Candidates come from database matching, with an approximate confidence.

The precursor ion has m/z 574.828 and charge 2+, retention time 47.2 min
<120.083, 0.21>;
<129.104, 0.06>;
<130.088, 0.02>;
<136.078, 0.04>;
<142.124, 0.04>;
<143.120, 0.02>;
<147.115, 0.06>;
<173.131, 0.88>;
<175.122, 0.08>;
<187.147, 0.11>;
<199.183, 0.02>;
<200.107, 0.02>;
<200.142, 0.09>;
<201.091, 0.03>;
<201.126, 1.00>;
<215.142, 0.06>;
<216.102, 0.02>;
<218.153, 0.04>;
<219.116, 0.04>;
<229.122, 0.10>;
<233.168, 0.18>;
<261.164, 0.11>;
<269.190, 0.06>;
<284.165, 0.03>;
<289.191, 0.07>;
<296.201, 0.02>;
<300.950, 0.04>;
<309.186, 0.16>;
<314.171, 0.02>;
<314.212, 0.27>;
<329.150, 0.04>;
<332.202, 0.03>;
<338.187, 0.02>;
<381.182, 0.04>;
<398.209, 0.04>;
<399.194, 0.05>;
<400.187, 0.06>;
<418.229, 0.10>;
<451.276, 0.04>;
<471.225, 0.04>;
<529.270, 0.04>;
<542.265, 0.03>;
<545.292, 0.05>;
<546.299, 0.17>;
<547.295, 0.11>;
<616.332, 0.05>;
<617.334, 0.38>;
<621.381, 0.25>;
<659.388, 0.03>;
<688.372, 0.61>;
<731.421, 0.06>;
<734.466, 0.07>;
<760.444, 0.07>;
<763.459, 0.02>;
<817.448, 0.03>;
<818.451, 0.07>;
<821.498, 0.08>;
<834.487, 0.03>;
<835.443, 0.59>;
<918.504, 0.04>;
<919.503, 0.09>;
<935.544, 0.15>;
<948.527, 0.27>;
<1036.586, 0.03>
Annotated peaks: y1 at 147.12, y2 at 218.15, y3 at 289.19, y5 at 546.30, y6 at 617.33, y7 at 688.37, y8 at 835.44, y9 at 948.53, b2 at 201.13, b3 at 314.21, b7 at 731.42, y1-H2O at 129.10, y1-NH3 at 130.09, y2-H2O at 200.14, y5-NH3 at 529.27, b3-H2O at 296.20, a2 at 173.13, internal AQ at 200.11, internal EA at 201.09, internal FA at 219.12, internal LF-CO at 233.17, internal LF at 261.16, internal AQE at 329.15, internal LFA at 332.20, internal AAQE at 400.19, immonium F at 120.08
Peptide: SLLFAAQEAAK
Probability: 99%
Next best: none found
Modifications: none
Theoretical neutral mass: 1147.6237 Da
Bonds covered: 9 of 10
Measured neutral mass: 1147.641 Da

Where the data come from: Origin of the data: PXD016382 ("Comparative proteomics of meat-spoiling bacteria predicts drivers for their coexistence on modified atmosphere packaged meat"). Sample conditions: material: bacterial cells; medium: meat simulation medium; time: exponential growth phase. Proteolysis was carried out with trypsin. Instrument and fragmentation method: Q Exactive HF-X, HCD.